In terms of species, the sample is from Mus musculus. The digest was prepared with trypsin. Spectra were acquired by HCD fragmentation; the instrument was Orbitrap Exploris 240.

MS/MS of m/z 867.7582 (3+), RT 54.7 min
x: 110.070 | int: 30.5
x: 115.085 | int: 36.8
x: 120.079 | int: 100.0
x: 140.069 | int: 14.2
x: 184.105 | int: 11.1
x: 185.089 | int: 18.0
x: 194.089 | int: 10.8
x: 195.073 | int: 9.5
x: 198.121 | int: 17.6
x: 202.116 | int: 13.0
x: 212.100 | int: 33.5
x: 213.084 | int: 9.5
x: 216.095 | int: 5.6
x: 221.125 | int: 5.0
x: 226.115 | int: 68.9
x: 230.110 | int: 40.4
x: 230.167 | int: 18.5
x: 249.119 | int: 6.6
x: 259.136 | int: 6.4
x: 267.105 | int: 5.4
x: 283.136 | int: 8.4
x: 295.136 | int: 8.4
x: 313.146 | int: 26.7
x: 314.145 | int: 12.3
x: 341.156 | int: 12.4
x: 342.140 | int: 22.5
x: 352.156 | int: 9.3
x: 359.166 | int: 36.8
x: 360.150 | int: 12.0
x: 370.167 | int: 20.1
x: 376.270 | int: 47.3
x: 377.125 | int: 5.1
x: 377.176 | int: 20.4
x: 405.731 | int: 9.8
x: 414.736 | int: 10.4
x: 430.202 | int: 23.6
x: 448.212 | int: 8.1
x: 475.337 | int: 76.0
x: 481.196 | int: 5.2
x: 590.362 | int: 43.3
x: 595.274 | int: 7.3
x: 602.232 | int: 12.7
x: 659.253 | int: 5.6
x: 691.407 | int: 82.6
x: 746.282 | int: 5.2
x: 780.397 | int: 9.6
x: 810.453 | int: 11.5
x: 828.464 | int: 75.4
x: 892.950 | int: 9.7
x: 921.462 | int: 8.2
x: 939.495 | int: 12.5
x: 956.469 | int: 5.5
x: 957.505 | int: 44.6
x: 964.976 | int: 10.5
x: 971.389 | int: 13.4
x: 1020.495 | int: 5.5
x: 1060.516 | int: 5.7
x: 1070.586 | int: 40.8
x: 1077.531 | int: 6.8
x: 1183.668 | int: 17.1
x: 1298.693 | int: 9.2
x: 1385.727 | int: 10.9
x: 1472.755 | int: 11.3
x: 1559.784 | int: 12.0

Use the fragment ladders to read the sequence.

Since the precursor at m/z 867.7582 has charge 3+, its neutral mass is 2600.253 Da.

y-ion series, C-terminus onward, starting at 19.018 (water plus a proton):
y1 376.270: +357.252 = K(+229.16)
y2 475.337: +99.067 = V
y3 590.362: +115.025 = D
y4 691.407: +101.045 = T
y5 828.464: +137.057 = H
y6 957.505: +129.041 = E
y7 1070.586: +113.081 = L/I
y8 1183.668: +113.082 = L/I
y9 1298.693: +115.025 = D
y10 1385.727: +87.034 = S
y11 1472.755: +87.028 = S
y12 1559.784: +87.029 = S
End of the y ladder to MH+: 1041.48 = a gap that this step does not resolve

b ladder, starting at 1.007 for a proton, read from the N-terminus:
b2 230.110: +229.103 = perhaps Q + T (order unknown)
b3 377.176: +147.066 = F
b4 448.212: +71.036 = A

Joining the ladders at b 448.212 and y 1559.784: 594.27 = a gap that this step does not resolve

These singly charged ions give only part of the sequence: {229.103}FA{594.27}SSSDLLEHTDVK[TMT6plex]. Any L could be I.

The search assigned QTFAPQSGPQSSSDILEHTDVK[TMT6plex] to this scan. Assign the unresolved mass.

- QT: calculated 229.106, observed 229.103
- PQSGPQ: calculated 594.276, observed 594.27
The peptide's calculated mass is 2600.292 Da.

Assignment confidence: almost certain, 99%
Explained peaks:
120.079 → imm F
691.407 → y4
475.337 → y2
828.464 → y5
226.115 → int. PQ
376.270 → y1
957.505 → y6
590.362 → y3
1070.586 → y7
230.110 → b2
359.166 → b3-18
212.100 → b2-18
110.070 → imm H
313.146 → int. PQS
430.202 → b4-18
377.176 → b3
370.167 → int. PQSG
230.167 → whole tag
198.121 → int. PQ-28
1183.668 → y8
202.116 → a2
602.232 → int. PQSSSD
939.495 → y6-18
1559.784 → y12
360.150 → b3-17
810.453 → y5-18
1472.755 → y11
1385.727 → y10
964.976 → y16(2+)
414.736 → y5(2+)
405.731 → y5-18(2+)
892.950 → y14(2+)
780.397 → y12(2+)
213.084 → b2-17
1298.693 → y9
283.136 → int. GPQ
295.136 → int. PQS-18
921.462 → y15(2+)
448.212 → b4
595.274 → int. PQSGPQ
1077.531 → y18(2+)
249.119 → int. TF
216.095 → int. QS
956.469 → y16-17(2+)
1020.495 → y17-17(2+)
267.105 → int. EH
377.125 → int. SSSD
221.125 → int. TF-28